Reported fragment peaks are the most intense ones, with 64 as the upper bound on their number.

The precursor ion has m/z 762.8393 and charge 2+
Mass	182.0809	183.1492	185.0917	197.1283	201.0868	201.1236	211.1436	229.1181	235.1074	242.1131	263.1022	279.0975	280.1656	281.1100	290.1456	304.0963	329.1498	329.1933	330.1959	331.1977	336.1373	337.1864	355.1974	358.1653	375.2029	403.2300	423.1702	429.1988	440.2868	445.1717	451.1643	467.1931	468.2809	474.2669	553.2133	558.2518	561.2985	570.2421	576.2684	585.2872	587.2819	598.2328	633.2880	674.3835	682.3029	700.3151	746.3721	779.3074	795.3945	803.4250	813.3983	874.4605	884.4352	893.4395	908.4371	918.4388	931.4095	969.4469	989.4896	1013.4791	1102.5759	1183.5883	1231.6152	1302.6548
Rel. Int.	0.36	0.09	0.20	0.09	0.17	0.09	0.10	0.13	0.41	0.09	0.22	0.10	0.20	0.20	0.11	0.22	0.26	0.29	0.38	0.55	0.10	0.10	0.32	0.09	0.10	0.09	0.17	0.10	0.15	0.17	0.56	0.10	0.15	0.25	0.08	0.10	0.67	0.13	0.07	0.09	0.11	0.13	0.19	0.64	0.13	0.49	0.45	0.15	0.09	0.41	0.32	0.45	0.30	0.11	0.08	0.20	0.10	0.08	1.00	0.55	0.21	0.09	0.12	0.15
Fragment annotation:
* 182.08 = y1
* 279.10 = b2
* 329.15 = y2
* 445.17 = b4-H2O
* 558.25 = b5-H2O
* 576.27 = b5
* 633.29 = b6
* 746.37 = b7
* 779.31 = y6
* 893.44 = b8
* 931.41 = y8-H2O
Best match: YDPSIGIFGMDFY (probable)
Modified residues: none | Formula: C73H97N13O21S | Calculated mass: 1523.6643 Da | Bonds covered: 7 of 12 | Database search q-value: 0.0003 | Neutral mass: 1523.664 Da

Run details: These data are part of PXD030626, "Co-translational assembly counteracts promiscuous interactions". The sample comes from Saccharomyces cerevisiae. Recorded for this sample: material: affinity pull-down eluate. Enzymatic digestion was performed using trypsin. Measured on Orbitrap Fusion Lumos. Peaks come from MaxQuant's processed lists, in which most multiply charged fragments are given as 1+.